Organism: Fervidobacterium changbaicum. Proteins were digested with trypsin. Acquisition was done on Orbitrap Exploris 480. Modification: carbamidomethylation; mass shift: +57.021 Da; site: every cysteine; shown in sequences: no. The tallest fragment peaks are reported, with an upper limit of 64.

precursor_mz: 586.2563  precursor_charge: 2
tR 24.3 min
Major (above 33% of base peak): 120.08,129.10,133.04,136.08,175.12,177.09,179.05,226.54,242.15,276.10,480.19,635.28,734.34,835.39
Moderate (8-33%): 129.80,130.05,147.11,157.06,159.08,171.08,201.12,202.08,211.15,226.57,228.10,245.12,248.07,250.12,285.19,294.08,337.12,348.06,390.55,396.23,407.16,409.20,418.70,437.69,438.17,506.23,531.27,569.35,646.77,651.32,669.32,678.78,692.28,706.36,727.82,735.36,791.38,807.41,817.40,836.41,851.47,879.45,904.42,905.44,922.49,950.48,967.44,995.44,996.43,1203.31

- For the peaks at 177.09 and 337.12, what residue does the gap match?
  Measured gap 160.03 versus residue mass 160.03: a match to cysteine (C) with carbamidomethylation.

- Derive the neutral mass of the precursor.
  1170.498 Da, obtained as 2 × (m/z − 1.00728).

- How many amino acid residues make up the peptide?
  A total of 10 residues.

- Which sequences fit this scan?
  RGYEEVTCSA - high, 99%

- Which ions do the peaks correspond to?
  y2 177.09; y3 337.12; y4 438.17; b4 506.23; b5 635.28; b6 734.34; b7 835.39; y2-H2O 159.08; b7-H2O 817.40; b7-H2O++ 409.20; imm. C(cam) 133.04; imm. Y 136.08

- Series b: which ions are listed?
  b4, b5, b6 and b7.

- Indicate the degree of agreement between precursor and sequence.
  Calculated m/z: 586.2560; error: +0.4 ppm.

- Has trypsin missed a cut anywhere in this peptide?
  Missed after R1; count 1.

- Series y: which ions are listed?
  y2, y3 and y4.